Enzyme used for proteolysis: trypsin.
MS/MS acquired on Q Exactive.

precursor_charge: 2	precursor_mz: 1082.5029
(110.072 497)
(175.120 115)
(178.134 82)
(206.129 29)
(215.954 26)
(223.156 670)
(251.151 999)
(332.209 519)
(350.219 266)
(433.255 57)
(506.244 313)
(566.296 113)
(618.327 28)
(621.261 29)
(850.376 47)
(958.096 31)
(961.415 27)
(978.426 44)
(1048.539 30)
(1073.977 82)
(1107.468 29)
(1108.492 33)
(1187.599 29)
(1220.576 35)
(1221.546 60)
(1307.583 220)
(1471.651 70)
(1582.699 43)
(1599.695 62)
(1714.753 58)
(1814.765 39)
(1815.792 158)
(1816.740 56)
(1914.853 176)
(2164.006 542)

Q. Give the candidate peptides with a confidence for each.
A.
  HLVTDQYSLEQTQDAMER | 99%

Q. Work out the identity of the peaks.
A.
  110.072 imm H
  175.120 y1
  223.156 a2
  251.151 b2
  332.209 b3-H2O
  350.219 b3
  433.255 b4-H2O
  506.244 y4
  566.296 b5
  621.261 y5
  850.376 y7
  961.415 y8-NH3
  978.426 y8
  1073.977 prec-NH3++
  1107.468 y9
  1220.576 y10
  1307.583 y11
  1814.765 y15
  2164.006 prec

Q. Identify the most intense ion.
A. Peak m/z 251.151 -> b2: the first 2 residues (HL), charge 1+.